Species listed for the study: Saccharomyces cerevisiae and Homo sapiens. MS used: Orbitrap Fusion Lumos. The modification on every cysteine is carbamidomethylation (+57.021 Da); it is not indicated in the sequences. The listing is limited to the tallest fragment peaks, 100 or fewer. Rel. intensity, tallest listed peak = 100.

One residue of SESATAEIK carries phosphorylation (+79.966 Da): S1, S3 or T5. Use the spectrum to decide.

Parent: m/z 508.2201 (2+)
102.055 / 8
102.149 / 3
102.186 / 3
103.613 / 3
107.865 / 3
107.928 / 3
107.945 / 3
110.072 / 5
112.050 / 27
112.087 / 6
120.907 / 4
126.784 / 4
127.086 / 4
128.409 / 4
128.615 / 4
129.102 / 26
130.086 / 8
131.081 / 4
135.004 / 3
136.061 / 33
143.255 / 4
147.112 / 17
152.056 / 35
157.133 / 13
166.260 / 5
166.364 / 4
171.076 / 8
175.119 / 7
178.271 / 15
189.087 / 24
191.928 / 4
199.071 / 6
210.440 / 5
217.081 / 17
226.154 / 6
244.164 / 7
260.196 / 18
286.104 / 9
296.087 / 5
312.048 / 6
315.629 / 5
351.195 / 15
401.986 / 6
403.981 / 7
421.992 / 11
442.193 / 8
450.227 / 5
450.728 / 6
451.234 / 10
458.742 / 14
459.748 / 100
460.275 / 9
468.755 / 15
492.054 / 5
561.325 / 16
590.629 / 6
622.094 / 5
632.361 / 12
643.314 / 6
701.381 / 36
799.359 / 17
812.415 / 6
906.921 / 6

With the modification at S3, the peptide reads SES[Phospho]ATAEIK. b2+ at 217.081 and y7+ at 799.359 can be explained by S3 but not by S1. S3, not T5, is consistent with y5+ at 561.325 and y6+ at 632.361.

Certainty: 0.99
Peaks accounted for:
  102.055 imm(E)
  129.102 y1-H2O+
  130.086 y1-NH3+
  147.112 y1+
  189.087 a2+
  199.071 b2-H2O+
  217.081 b2+
  260.196 y2+
  286.104 b3-H3PO4+
  351.195 y7-H3PO4++
  460.275 y4+
  561.325 y5+
  632.361 y6+
  701.381 y7-H3PO4+
  799.359 y7+